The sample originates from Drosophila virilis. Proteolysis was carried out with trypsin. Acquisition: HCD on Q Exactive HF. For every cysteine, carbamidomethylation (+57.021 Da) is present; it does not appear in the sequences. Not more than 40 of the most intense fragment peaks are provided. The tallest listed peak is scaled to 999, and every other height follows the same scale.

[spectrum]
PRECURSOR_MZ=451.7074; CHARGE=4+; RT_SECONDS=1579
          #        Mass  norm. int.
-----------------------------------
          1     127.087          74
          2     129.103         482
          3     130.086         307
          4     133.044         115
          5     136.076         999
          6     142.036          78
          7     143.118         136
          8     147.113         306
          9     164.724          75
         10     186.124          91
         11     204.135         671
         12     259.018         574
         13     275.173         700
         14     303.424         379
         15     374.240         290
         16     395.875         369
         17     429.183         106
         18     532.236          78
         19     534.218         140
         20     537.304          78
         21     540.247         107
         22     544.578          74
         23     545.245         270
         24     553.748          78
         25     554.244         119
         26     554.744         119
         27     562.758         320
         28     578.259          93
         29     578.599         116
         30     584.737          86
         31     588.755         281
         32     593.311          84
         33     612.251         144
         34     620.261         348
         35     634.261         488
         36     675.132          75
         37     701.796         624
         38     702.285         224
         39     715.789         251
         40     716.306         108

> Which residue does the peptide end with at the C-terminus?
Residue: lysine (K).

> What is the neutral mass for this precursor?
M = (m/z − 1.00728) × 4 = 1802.800 Da.

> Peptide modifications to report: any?
No reportable modification.

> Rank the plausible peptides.
ATCRNSRCTCYVAGK
How sure: almost certain, 99%

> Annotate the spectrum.
immonium Y at 136.08; y3 at 275.17; y2 at 204.14; b10++ at 634.26; y1-H2O at 129.10; y1-NH3 at 130.09; y1 at 147.11; y4 at 374.24; b9-H2O++ at 545.25; b11++ at 715.79; b9++ 13C at 554.74; b9++ at 554.24; y14+++ 13C at 578.60; immonium C(cam) at 133.04; y14+++ at 578.26; y2-H2O at 186.12; y5 at 537.30; y13+++ at 544.58

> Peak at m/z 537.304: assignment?
m/z 537.304 corresponds to y5, i.e. the last 5 residues (YVAGK), charge 1+.